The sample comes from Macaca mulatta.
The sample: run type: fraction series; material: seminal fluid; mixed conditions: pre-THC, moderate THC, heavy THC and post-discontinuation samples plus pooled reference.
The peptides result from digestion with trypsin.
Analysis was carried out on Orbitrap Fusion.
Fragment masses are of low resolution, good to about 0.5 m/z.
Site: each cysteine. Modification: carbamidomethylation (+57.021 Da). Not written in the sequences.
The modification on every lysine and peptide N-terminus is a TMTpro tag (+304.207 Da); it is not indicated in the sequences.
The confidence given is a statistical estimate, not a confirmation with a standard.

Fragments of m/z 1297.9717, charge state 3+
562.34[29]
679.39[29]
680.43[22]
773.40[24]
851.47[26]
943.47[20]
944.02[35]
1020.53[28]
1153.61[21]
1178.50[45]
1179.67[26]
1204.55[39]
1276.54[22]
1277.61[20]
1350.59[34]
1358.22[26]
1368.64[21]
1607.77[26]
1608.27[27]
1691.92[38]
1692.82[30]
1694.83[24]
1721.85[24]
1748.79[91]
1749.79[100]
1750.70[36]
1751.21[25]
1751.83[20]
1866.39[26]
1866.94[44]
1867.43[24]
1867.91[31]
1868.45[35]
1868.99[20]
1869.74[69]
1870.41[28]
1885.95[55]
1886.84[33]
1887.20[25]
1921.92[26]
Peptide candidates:
1) SLGPNSCSAN[+0.9840]GPGLYLIHGPNLYCYSDVEK (confidence 55%)
2) SLGPNSCSANGPGLYLIHGPN[+0.9840]LYCYSDVEK (confidence 5%)
Positional isomers that this scan does not fully resolve.
Observed mass: 3890.893 Da
Fragment annotation (best match): 1749.79 is y12 isotope; 1748.79 is y12; 1885.95 is y13; 1178.50 is b9; 1204.55 is y7; 1691.92 is y11; 1350.59 is b11; 1886.84 is y13 isotope; 1692.82 is y11 isotope; 679.39 is y3; 562.34 is b3; 1020.53 is b7; 1608.27 is y26-H2O++; 1179.67 is b9 isotope; 1751.21 is y29++; 773.40 is b5; 1276.54 is b10-NH3; 1277.61 is b10-NH3 isotope; 943.47 is y13++